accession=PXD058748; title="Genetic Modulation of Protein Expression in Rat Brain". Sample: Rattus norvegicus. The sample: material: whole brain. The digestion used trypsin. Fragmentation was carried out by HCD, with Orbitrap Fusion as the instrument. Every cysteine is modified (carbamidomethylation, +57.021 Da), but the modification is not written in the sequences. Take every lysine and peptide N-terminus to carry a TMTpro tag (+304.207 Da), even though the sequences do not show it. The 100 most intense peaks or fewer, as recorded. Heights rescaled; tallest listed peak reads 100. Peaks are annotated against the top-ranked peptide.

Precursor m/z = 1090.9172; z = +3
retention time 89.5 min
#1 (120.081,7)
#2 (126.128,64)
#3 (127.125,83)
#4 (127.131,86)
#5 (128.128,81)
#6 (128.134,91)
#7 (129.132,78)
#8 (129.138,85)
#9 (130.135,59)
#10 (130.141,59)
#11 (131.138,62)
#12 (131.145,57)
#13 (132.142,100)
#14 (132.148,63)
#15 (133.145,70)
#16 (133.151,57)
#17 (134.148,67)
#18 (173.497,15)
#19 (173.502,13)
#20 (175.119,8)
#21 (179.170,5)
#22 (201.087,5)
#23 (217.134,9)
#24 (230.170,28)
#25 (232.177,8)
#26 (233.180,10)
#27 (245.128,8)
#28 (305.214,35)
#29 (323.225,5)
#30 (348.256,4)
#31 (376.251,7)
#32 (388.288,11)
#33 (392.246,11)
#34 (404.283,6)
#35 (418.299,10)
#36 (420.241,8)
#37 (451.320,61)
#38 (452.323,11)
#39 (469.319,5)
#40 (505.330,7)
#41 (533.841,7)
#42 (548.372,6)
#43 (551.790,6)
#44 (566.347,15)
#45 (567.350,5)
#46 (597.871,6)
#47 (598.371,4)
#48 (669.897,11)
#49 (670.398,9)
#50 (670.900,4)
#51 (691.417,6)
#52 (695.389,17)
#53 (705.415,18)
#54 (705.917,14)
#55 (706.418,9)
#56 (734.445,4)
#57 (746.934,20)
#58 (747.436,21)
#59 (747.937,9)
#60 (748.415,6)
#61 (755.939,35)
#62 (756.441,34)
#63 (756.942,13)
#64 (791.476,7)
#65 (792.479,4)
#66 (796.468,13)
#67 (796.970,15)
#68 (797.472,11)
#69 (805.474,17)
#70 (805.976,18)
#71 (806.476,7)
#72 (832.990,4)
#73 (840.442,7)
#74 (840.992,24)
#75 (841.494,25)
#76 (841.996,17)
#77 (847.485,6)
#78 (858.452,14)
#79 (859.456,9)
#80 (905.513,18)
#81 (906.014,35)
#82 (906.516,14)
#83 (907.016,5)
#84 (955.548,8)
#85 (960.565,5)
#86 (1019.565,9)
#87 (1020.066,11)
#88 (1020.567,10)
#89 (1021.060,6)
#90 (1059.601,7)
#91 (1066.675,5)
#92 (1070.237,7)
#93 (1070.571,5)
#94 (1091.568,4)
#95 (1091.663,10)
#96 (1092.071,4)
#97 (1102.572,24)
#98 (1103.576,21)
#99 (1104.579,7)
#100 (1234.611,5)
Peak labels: 120.081 is imm. F, 126.128 is reporter, 127.125 is reporter, 127.131 is reporter, 128.128 is reporter, 128.134 is reporter, 129.132 is reporter, 129.138 is reporter, 130.135 is reporter, 130.141 is reporter, 131.138 is reporter, 131.145 is reporter, 132.142 is reporter, 132.148 is reporter, 133.145 is reporter, 133.151 is reporter, 134.148 is reporter, 201.087 is internal AE, 217.134 is internal PF-CO, 245.128 is internal PF, 305.214 is cleaved tag, 392.246 is b1, 451.320 is y1, 452.323 is y1 iso1, 469.319 is b3^2+, 533.841 is b4^2+, 551.790 is y6^2+, 566.347 is y2, 567.350 is y2 iso1, 597.871 is b6^2+, 598.371 is b6^2+ iso1, 669.897 is b8^2+, 670.398 is b8^2+ iso1, 670.900 is b8^2+ iso2, 695.389 is y3, 705.415 is b9^2+, 705.917 is b9^2+ iso1, 706.418 is b9^2+ iso2, 746.934 is b10-H2O^2+, 747.436 is b10-H2O^2+ iso1, 747.937 is b10-H2O^2+ iso2, 755.939 is b10^2+, 756.441 is b10^2+ iso1, 756.942 is b10^2+ iso2, 796.468 is b11-H2O^2+, 796.970 is b11-H2O^2+ iso1, 797.472 is b11-H2O^2+ iso2, 805.474 is b11^2+, 805.976 is b11^2+ iso1, 806.476 is b11^2+ iso2, 840.442 is y4-H2O, 840.992 is b12^2+, 841.494 is b12^2+ iso1, 841.996 is b12^2+ iso2, 858.452 is y4, 859.456 is y4 iso1, 905.513 is b13^2+, 906.014 is b13^2+ iso1, 906.516 is b13^2+ iso2, 907.016 is b13^2+ iso3, 1019.565 is b15^2+, 1020.066 is b15^2+ iso1, 1020.567 is b15^2+ iso2, 1021.060 is b15^2+ iso3, 1066.675 is b4, 1102.572 is y6, 1103.576 is y6 iso1, 1104.579 is y6 iso2
Sequence: SKLEGAGSATVAEVEMPFYEDK
Certainty: 99%
Modifications: only the fixed ones | Formula: C127[13C]21H235N27[15N]6O46S | Calculated monoisotopic mass: 3269.7311 Da | Bond coverage: 16 of 21 | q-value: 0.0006 | Source protein: Microtubule-associated protein 2 (Map2, P15146) | Position in protein: 545-566 | Taxon: Rattus norvegicus | Order taken from the database: K2-L3, G5-A6, G7-S8, V14-E15, P17-F18